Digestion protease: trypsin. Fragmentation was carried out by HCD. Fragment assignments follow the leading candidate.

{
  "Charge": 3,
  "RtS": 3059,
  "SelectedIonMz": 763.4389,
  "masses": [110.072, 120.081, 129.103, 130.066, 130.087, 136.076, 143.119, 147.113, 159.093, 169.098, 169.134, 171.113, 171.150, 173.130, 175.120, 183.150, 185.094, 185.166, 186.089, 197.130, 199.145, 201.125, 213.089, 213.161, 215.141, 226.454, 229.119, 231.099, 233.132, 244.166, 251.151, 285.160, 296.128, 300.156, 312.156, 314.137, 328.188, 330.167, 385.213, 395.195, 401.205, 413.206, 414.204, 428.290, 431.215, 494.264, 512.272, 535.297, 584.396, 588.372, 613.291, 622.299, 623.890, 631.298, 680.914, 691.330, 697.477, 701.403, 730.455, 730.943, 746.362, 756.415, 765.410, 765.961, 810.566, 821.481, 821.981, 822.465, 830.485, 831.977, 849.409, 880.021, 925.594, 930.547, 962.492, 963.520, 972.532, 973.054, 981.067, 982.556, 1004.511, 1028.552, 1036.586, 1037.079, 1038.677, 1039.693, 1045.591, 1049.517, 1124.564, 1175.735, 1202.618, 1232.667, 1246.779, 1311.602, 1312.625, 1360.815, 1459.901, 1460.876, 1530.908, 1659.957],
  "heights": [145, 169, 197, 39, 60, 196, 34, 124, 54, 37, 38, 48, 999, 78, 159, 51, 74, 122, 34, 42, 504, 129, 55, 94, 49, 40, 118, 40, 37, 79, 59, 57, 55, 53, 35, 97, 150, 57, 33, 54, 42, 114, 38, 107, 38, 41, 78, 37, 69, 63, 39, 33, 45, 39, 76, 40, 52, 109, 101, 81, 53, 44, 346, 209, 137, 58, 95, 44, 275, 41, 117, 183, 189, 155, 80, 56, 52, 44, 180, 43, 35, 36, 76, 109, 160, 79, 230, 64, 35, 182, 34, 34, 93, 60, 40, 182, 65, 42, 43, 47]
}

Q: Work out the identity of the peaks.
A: 110.072 (H immonium), 129.103 (y1-H2O), 130.087 (y1-NH3), 143.119 (AV-CO internal), 147.113 (y1), 169.098 (PA internal), 171.113 (AV internal), 171.150 (a2), 173.130 (TV-CO internal), 186.089 (NA internal), 199.145 (b2), 201.125 (TV internal), 213.089 (ET-H2O internal), 229.119 (VE internal), 231.099 (ET internal), 251.151 (HL internal), 285.160 (AVN internal), 300.156 (VEA internal), 312.156 (VET-H2O internal), 328.188 (b3), 330.167 (VET internal), 401.205 (TVEA internal), 414.204 (EAVN internal), 428.290 (y4), 431.215 (VETT internal), 512.272 (b5-H2O), 584.396 (y5), 588.372 (y10(2+)), 623.890 (y11(2+)), 680.914 (y12(2+)), 697.477 (y6), 730.455 (y13(2+)), 765.961 (y14(2+)), 810.566 (y7), 821.481 (y15-H2O(2+)), 821.981 (y15-NH3(2+)), 830.485 (y15(2+)), 880.021 (y16(2+)), 925.594 (y8), 930.547 (y17(2+)), 981.067 (y18(2+)), 1036.586 (y19-H2O(2+)), 1037.079 (y19-NH3(2+)), 1038.677 (y9), 1045.591 (y19(2+)), 1175.735 (y10), 1246.779 (y11), 1360.815 (y12), 1459.901 (y13), 1530.908 (y14), 1659.957 (y15)

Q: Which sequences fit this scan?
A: VVETTVEAVNAHLDILRPAIK - near certain, 99%

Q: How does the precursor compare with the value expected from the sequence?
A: m/z calculated: 763.4373. Resulting error: +2.1 ppm.

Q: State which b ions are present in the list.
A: b2 and b3.

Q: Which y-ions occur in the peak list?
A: y1, y4, y5, y6, y7, y8, y9, y10, y11, y12, y13, y14, y15, y16, y17, y18 and y19.